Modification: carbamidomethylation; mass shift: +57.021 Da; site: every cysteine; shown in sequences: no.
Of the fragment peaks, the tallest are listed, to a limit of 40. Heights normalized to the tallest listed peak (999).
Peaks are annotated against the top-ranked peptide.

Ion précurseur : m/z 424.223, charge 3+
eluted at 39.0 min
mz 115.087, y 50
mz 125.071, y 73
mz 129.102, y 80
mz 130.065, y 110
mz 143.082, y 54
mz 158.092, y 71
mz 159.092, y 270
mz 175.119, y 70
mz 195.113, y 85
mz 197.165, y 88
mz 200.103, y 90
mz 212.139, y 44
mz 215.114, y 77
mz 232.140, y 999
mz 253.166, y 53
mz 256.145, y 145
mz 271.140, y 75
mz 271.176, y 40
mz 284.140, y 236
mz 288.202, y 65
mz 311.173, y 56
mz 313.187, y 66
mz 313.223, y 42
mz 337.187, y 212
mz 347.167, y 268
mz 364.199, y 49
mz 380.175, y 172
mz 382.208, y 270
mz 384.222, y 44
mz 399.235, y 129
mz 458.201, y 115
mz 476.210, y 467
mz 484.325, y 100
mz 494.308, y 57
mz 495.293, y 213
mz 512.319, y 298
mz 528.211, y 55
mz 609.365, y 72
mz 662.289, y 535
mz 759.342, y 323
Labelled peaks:
115.087,int AA-CO
143.082,int AA
158.092,y1-NH3
159.092,immonium W
175.119,y1
200.103,int AQ
215.114,y2-NH3
232.140,y2
253.166,b3-H2O
256.145,int PW-CO
271.140,int AAQ
271.176,b3
284.140,int PW
313.187,int AQL
347.167,y3
380.175,y6²⁺
382.208,b4-NH3
384.222,int AAQL
399.235,b4
458.201,y4-H2O
476.210,y4
484.325,a5
494.308,b5-H2O
495.293,b5-NH3
512.319,b5
528.211,int PWED
609.365,b6
662.289,y5
759.342,y6
Plausible peptides:
* KAAQLPWEDGR (0.99)
Modifications: none | Monoisotopic mass: 1269.6466 Da | Share of listed intensity explained: 86% | Protein: Beta-1,4-galactosyltransferase 7 (B4GALT7, Q9UBV7) | Position in protein: 7-17 | Taxon: Homo sapiens | Neutral mass: 1269.647 Da | Residues whose order the peaks leave open: K1-A3

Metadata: The sample is from Homo sapiens. The enzyme used for digestion was trypsin. These are HCD spectra.